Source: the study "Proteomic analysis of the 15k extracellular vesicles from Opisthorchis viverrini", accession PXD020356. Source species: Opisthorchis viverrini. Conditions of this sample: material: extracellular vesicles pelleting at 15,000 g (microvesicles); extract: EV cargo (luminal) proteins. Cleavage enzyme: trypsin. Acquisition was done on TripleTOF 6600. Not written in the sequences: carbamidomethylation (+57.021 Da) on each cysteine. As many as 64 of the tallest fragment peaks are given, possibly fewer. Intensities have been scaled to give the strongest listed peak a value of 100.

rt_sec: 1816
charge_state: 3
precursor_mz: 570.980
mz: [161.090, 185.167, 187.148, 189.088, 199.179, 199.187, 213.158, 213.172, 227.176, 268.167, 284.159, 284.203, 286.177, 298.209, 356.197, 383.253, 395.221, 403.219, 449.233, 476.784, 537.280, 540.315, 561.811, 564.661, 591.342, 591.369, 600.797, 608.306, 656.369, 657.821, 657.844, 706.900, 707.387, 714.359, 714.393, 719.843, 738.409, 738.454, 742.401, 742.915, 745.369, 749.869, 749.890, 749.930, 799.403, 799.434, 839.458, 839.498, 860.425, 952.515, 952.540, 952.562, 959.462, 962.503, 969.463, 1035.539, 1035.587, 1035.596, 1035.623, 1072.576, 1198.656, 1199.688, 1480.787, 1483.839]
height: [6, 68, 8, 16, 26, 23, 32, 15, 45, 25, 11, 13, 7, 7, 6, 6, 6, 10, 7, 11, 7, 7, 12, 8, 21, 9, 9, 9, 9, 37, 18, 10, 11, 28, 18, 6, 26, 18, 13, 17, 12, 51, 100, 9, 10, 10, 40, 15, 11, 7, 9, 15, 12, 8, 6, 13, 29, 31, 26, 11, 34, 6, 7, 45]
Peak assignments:
537.280  y5
608.306  y6 +A
745.369  y7 +H
959.462  y9 +VD
600.797  y11^2 +QL
657.821  y12^2 +N
714.359  y13^2 +I
749.890  y14^2 +A
799.434  y15^2 +V
213.158  b2 +LV
1480.787  y14-H2O
657.844  b13-H2O^2
185.167  a2
Top candidate: LVAINQLVDHASAFGR
Certainty: 0.99
Mods: none
Molecular formula: C76H123N23O22
Calculated mass: 1709.9213 Da
Intensity explained: 30%
Bonds covered: 9 of 15